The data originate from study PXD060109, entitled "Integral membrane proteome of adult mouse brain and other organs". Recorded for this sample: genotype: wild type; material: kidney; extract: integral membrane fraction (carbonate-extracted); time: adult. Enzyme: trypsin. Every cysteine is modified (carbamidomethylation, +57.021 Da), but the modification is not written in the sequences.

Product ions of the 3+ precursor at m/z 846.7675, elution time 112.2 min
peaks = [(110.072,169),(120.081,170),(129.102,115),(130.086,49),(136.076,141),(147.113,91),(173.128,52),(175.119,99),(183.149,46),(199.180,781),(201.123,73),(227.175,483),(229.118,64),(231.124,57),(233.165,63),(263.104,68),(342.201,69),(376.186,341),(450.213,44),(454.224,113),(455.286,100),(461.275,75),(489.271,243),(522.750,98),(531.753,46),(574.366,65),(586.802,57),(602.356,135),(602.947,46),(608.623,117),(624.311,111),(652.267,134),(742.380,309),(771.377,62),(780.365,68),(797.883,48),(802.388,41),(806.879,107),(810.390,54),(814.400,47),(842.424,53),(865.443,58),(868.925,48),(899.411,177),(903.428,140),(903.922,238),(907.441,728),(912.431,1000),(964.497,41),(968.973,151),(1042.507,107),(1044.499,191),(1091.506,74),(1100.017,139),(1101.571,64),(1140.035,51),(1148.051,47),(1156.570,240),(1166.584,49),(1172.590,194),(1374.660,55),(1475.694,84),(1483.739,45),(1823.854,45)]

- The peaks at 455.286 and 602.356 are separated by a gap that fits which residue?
  The gap equals 147.070 and corresponds to phenylalanine (F), which has a residue mass of 147.068.

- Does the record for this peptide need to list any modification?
  None to report.

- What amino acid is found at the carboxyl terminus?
  Arginine, R.

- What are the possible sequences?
  LIIDFIPNHTSDKHPWFQSSR, almost certain, 99%

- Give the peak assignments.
    175.119 y1+
  624.311 y5+
  810.390 y6+
  907.441 y7+
  454.224 y7++
  1044.499 y8+
  522.750 y8++
  1172.590 y9+
  586.802 y9++
  1374.660 y11+
  1475.694 y12+
  806.879 y13++
  1823.854 y15+
  912.431 y15++
  968.973 y16++
  1042.507 y17++
  1100.017 y18++
  1156.570 y19++
  771.377 y19+++
  227.175 b2+
  455.286 b4+
  602.356 b5+
  797.883 y13-H2O++
  903.428 y15-H2O++
  903.922 y15-NH3++
  1091.506 y18-NH3++
  1148.051 y19-NH3++
  199.180 a2+
  201.123 int ID-CO
  229.118 int ID
  263.104 int DF
  342.201 int IID
  376.186 int IDF
  450.213 int PNHT
  489.271 int IIDF
  652.267 int PNHTSD
  110.072 immonium H
  120.081 immonium F